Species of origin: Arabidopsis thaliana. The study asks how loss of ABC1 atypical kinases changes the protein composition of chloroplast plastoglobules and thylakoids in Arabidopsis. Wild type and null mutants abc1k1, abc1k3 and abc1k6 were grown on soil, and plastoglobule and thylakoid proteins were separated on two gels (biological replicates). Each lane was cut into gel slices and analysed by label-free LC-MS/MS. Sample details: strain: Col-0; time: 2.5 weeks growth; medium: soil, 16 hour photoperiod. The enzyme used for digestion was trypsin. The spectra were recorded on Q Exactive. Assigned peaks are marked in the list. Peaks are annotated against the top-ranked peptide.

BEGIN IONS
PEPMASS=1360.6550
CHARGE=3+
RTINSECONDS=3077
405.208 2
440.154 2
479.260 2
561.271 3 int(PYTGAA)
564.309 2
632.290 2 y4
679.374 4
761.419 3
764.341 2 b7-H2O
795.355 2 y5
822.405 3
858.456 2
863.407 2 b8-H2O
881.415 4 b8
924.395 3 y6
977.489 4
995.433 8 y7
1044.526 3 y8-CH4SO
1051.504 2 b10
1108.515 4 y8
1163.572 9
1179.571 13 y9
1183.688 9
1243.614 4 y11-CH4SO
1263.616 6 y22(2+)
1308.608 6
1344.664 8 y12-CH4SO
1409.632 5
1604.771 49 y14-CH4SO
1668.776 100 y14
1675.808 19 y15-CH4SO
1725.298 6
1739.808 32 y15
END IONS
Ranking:
1) GAM[+15.9949]EYTIVVAETADSPATLQYLAPYTGAALAEYFM[+15.9949]YR, probability 90%
Chemical formula: C185H275N41O59S2
Calculated mass: 4078.9220 Da
Cleavages seen: 11 of 36
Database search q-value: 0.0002
Protein match: ATP synthase subunit alpha, chloroplastic (atpA, P56757)
Position in protein: 217-253
Species: Arabidopsis thaliana
Order not fixed by the main ion series: G1-V8, V9-A10, E11-S15, P16-L22, P24-A28, F34-R37